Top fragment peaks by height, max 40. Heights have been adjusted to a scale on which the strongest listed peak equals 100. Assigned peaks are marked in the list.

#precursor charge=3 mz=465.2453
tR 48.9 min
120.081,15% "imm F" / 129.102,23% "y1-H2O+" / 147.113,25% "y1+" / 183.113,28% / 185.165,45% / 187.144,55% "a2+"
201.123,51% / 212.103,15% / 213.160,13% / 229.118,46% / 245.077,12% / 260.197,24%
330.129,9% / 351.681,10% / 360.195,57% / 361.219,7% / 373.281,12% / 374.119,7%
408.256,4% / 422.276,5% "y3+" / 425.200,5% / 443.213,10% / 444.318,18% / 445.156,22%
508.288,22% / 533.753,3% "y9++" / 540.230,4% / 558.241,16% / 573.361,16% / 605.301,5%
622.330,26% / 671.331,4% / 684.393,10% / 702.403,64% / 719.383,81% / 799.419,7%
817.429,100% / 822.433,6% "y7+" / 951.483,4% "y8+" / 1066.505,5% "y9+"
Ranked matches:
  TILDEGDEVKFK (fairly confident, 90%)
Modifications: none | Calculated mass: 1392.7137 Da | Share of listed intensity explained: 16% | Cleavages seen: 5 of 11 | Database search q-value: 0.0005 | Protein's organism: Mus musculus | Residues the ladder does not order: T1-L3, G6-V9, K10-F11

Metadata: Organism of origin: Mus musculus. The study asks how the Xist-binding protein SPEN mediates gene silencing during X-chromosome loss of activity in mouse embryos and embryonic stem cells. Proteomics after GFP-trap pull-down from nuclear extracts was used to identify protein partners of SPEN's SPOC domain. Experimental condition: material: nuclear extract; extract: GFP-trap immunoprecipitate. Enzyme: trypsin. Spectra from Q Exactive HF-X, fragmentation method HCD.